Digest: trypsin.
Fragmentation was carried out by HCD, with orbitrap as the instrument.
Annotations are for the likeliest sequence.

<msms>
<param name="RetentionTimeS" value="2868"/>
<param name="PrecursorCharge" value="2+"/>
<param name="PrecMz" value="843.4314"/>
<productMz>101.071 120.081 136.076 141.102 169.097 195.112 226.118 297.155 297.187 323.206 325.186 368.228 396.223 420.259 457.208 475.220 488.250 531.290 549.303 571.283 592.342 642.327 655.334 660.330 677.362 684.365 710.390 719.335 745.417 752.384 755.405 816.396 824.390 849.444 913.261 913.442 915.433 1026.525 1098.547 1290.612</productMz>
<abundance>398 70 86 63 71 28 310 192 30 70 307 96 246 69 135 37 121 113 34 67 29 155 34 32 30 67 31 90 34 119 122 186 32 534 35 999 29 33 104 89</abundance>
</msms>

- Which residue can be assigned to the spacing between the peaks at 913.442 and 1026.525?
  The difference is 113.083, which corresponds to leucine or isoleucine (L/I), residue mass 113.084.

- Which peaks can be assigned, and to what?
  719.335: y6
816.396: y7
913.442: y8
1026.525: y9
169.097: b2
297.155: b3
396.223: b4
660.330: b6
655.334: y6-CH4SO
849.444: y8-CH4SO
642.327: b6-H2O
755.405: b7-H2O
141.102: a2
368.228: a4
195.112: int PP
226.118: int PQ
323.206: int PPK
325.186: int PQV
420.259: int PPPK
488.250: int PQVY
549.303: int PPPKE
677.362: int PPPKEQ
101.071: imm Q
136.076: imm Y

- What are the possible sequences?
  1) APQVYTIPPPKEQM(+15.99)A 0.98

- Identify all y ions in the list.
  y6, y7, y8 and y9.

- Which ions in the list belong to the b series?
  b2, b3, b4 and b6.